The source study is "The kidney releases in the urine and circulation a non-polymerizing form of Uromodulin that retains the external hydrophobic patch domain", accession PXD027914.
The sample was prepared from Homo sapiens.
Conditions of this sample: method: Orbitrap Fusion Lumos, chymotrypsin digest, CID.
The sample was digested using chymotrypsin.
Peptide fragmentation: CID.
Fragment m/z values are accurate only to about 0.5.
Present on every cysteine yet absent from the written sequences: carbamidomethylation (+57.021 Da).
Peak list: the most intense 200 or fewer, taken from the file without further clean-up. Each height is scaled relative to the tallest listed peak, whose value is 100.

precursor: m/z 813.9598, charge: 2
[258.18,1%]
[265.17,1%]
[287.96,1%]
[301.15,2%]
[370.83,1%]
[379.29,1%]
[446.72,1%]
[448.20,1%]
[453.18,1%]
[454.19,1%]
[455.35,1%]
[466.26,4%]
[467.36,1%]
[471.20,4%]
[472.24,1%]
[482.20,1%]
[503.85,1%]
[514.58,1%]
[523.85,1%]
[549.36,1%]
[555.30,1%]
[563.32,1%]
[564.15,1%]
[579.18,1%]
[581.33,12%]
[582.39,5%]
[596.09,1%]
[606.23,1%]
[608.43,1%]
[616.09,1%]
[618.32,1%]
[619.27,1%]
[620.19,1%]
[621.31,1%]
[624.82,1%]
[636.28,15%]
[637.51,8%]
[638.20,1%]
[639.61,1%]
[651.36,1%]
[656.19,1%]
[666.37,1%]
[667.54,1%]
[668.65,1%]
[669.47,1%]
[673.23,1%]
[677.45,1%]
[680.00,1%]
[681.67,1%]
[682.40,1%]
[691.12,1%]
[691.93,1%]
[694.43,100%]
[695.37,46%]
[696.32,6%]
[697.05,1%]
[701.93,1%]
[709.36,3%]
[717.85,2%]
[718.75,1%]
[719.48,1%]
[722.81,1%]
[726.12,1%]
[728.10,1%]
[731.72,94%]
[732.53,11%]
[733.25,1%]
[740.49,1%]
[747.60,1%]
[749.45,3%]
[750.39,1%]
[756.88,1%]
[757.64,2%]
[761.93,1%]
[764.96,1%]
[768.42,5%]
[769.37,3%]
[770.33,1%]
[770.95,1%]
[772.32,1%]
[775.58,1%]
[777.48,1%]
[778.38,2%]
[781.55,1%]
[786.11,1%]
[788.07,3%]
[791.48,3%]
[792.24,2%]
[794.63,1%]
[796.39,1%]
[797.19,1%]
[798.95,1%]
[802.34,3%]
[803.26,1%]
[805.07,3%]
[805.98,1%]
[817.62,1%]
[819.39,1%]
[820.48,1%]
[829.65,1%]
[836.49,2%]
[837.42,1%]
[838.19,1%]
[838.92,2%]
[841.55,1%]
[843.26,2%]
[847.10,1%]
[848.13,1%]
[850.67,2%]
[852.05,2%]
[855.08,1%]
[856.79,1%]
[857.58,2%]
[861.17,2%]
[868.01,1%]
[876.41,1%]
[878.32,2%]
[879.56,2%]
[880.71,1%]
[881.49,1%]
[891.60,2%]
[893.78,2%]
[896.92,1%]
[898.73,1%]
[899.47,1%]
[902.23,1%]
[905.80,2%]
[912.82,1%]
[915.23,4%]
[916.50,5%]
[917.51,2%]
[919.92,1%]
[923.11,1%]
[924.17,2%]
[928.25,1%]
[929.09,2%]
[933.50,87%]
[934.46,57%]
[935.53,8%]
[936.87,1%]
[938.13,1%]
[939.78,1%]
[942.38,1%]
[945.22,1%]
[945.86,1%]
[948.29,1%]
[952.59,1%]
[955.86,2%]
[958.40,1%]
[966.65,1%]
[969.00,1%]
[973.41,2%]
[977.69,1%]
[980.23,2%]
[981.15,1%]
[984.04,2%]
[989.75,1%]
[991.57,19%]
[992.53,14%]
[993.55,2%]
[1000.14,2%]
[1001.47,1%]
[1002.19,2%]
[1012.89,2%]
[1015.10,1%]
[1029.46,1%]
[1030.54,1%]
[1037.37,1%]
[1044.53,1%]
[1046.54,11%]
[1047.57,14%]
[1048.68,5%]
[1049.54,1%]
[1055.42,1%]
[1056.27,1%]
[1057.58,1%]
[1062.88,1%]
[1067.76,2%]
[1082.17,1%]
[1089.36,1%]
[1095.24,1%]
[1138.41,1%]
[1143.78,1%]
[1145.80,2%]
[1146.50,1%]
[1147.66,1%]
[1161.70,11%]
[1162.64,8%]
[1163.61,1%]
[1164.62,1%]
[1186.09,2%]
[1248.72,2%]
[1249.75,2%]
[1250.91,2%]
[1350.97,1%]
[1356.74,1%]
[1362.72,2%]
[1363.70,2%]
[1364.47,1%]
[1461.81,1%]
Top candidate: (pyro)-QLEKVLPSLGISNVF
Assignment confidence: confident
Modifications: cyclisation to pyroglutamate on the N-terminus
Molecular formula: C76H123N17O22
Monoisotopic mass: 1625.9029 Da
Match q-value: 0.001
Organism: Homo sapiens
Observed mass: 1625.905 Da
Order taken from the database: Q1-V5, G10-I11
Annotated peaks:
466.26,y_4
467.36,y_4 isotope
581.33,b_5
582.39,b_5 isotope
636.28,y_6
694.43,b_6
695.37,b_6 isotope
731.72,b_14++
749.45,y_7
750.39,y_7 isotope
791.48,b_7
805.07,precursor-H2O++
836.49,y_8
837.42,y_8 isotope
916.50,y_9-NH3
917.51,y_9-NH3 isotope
933.50,y_9
934.46,y_9 isotope
991.57,b_9
992.53,b_9 isotope
1046.54,y_10
1161.70,b_11
1162.64,b_11 isotope
1248.72,b_12
1362.72,b_13
1363.70,b_13 isotope